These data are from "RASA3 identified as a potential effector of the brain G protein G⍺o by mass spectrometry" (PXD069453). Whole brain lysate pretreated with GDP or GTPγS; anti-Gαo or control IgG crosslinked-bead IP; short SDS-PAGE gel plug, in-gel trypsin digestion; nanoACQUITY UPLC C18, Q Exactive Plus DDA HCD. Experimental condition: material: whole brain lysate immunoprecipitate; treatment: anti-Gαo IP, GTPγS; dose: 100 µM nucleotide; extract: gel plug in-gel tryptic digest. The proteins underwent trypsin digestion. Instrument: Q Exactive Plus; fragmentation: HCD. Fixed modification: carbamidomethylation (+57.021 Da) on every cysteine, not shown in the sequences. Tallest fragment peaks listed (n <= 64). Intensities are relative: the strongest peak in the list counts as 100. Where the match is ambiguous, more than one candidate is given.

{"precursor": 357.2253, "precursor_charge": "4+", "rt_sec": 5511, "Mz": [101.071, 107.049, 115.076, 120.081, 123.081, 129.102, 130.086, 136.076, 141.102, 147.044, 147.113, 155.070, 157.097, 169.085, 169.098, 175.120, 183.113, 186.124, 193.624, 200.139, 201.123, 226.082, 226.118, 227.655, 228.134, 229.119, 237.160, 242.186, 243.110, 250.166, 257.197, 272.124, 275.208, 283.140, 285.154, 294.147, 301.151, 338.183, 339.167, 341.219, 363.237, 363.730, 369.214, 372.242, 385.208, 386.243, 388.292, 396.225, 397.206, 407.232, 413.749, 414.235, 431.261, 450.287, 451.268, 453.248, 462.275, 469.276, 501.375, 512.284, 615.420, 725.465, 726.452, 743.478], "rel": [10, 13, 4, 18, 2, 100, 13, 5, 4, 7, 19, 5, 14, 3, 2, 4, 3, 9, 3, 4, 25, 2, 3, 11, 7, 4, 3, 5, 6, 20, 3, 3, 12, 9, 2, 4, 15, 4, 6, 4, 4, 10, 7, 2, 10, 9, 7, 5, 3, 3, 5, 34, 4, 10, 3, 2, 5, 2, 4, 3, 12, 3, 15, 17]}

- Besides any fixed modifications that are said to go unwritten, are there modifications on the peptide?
  None to report.

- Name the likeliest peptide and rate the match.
  GKDLIGVQNLLKK
Certainty: firm, 99%

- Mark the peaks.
  y1-H2O 129.10
b4 414.24
y1 147.11
y6 743.48
b3 301.15
y6-NH3 726.45
y1-NH3 130.09
y5 615.42
y2 275.21
imm(Q) 101.07
y8++ 450.29
y6-NH3++ 363.73
a4 386.24
b2 186.12
b3-H2O 283.14
y3 388.29
b4-H2O 396.23
int NLL 341.22
y4 501.38
b4-NH3 397.21
y2-H2O 257.20
y6++ 372.24
int GVQ 285.15
int QNLL 469.28
b2-NH3 169.10

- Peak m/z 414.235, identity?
  That peak, m/z 414.235, is b4: the first 4 residues (GKDL), charge 1+.

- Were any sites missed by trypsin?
  The missed-cleavage count is 2, with no cut after K2 and K12.

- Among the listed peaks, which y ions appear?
  y1, y2, y3, y4, y5, y6 and y8.

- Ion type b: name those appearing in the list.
  b2, b3 and b4.